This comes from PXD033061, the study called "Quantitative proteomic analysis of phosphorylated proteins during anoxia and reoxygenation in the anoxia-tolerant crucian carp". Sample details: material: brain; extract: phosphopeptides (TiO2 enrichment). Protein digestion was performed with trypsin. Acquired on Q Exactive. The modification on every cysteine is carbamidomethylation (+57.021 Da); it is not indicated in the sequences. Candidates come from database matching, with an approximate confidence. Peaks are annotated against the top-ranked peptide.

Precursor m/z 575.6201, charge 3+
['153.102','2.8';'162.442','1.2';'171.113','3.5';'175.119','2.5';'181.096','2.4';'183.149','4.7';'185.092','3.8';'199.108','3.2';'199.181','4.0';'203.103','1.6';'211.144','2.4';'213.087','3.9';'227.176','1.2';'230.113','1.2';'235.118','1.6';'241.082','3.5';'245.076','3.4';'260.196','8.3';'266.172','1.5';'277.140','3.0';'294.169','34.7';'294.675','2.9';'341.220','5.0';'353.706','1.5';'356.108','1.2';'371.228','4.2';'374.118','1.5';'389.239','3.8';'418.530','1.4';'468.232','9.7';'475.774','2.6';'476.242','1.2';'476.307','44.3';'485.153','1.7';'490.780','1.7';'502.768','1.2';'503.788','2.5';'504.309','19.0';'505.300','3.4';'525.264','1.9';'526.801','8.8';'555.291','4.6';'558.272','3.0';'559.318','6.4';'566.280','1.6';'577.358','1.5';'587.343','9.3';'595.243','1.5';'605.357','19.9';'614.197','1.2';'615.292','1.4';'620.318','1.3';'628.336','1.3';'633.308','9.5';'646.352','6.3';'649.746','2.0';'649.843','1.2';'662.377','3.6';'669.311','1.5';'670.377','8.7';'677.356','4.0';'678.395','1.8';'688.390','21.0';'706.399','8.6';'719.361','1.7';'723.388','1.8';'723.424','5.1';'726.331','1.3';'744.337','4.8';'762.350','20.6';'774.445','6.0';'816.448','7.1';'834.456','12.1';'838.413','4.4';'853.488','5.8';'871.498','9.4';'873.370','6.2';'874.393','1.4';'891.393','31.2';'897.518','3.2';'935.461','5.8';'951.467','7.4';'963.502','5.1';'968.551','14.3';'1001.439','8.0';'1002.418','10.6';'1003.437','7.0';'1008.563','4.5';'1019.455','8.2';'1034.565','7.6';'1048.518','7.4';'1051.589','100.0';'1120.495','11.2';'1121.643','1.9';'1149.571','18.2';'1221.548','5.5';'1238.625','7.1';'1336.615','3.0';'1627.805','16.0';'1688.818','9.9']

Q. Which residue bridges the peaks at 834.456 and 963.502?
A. Measured gap 129.046 versus residue mass 129.043: a match to glutamate (E).

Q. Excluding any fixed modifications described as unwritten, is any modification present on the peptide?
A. No, there is none to report.

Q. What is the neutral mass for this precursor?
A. 1723.838 Da, the result of (m/z minus 1.00728) times 3.

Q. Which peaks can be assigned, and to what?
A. 260.20 (y2), 389.24 (y3), 633.31 (y5), 762.35 (y6), 891.39 (y7), 1019.46 (y8), 1120.50 (y9), 1221.55 (y10), 294.17 (b2), 504.31 (b4), 605.36 (b5), 706.40 (b6), 353.71 (b6^2), 834.46 (b7), 963.50 (b8), 1336.62 (b11), 371.23 (y3-H2O), 615.29 (y5-H2O), 744.34 (y6-H2O), 1001.44 (y8-H2O), 1002.42 (y8-NH3), 277.14 (b2-NH3), 587.34 (b5-H2O), 688.39 (b6-H2O), 816.45 (b7-H2O), 266.17 (a2), 476.31 (a4), 577.36 (a5), 356.11 (int. EED-H2O), 374.12 (int. EED)

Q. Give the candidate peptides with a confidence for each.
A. RHPLTTQEEEDELK 0.99

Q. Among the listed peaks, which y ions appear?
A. y2, y3, y5, y6, y7, y8, y9 and y10.

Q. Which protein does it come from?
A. Trichohyalin-like isoform X1 (LOC113073665, A0A6P6N195, Carassius auratus), residues 510 to 523.